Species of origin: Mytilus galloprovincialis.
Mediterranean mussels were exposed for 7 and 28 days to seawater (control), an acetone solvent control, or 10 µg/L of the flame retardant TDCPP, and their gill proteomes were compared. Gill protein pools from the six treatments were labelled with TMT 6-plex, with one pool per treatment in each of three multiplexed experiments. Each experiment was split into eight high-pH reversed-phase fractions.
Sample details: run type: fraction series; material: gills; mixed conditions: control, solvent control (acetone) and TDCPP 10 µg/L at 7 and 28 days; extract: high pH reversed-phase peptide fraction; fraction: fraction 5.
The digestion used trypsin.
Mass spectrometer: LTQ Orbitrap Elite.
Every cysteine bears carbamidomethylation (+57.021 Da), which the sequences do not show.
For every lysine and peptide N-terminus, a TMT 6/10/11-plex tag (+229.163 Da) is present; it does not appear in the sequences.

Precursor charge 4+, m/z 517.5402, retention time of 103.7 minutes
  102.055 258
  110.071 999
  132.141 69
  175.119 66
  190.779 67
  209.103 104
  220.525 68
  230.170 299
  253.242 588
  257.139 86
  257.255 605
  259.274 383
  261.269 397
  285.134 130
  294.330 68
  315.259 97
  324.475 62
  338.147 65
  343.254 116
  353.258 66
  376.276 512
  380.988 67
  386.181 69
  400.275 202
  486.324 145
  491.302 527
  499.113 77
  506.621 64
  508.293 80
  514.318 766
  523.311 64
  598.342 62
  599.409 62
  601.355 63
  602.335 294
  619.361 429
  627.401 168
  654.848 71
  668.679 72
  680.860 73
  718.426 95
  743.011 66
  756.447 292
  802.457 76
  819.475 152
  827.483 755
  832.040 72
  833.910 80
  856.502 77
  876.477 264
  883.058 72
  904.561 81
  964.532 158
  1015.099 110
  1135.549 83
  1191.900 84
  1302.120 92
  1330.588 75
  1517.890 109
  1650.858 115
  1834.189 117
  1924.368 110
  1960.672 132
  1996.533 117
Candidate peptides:
* IGNLEAHFHTVQDK	near certain
Elemental formula: C87[13C]8H149N23[15N]2O26
Theoretical neutral mass: 2066.1315 Da
Precursor mass error: +0.1 ppm
Backbone bonds with an ion: 12 of 13
Protein's organism: Mytilus galloprovincialis
Measured neutral mass: 2066.132 Da
Peak labels:
  102.055 258 "imm. E"
  110.071 999 "imm. H"
  132.141 69 "?"
  175.119 66 "?"
  190.779 67 "?"
  209.103 104 "int AH"
  220.525 68 "?"
  230.170 299 "intact tag"
  253.242 588 "?"
  257.139 86 "int HF-CO"
  257.255 605 "?"
  259.274 383 "?"
  261.269 397 "?"
  285.134 130 "int HF"
  294.330 68 "?"
  315.259 97 "a1+"
  324.475 62 "?"
  338.147 65 "int EAH"
  343.254 116 "b1+"
  353.258 66 "?"
  376.276 512 "y1+"
  380.988 67 "?"
  386.181 69 "int FHT"
  400.275 202 "b2+"
  486.324 145 "a3+"
  491.302 527 "y2+"
  499.113 77 "?"
  506.621 64 "?"
  508.293 80 "?"
  514.318 766 "b3+"
  523.311 64 "?"
  598.342 62 "?"
  599.409 62 "a4+"
  601.355 63 "y3-H2O+"
  602.335 294 "y3-NH3+"
  619.361 429 "y3+"
  627.401 168 "b4+"
  654.848 71 "?"
  668.679 72 "?"
  680.860 73 "?"
  718.426 95 "y4+"
  743.011 66 "?"
  756.447 292 "b5+"
  802.457 76 "y5-NH3+"
  819.475 152 "y5+"
  827.483 755 "b6+"
  832.040 72 "?"
  833.910 80 "?"
  856.502 77 "?"
  876.477 264 "?"
  883.058 72 "?"
  904.561 81 "?"
  964.532 158 "b7+"
  1015.099 110 "?"
  1135.549 83 "?"
  1191.900 84 "?"
  1302.120 92 "?"
  1330.588 75 "?"
  1517.890 109 "?"
  1650.858 115 "y12-NH3+"
  1834.189 117 "?"
  1924.368 110 "?"
  1960.672 132 "?"
  1996.533 117 "?"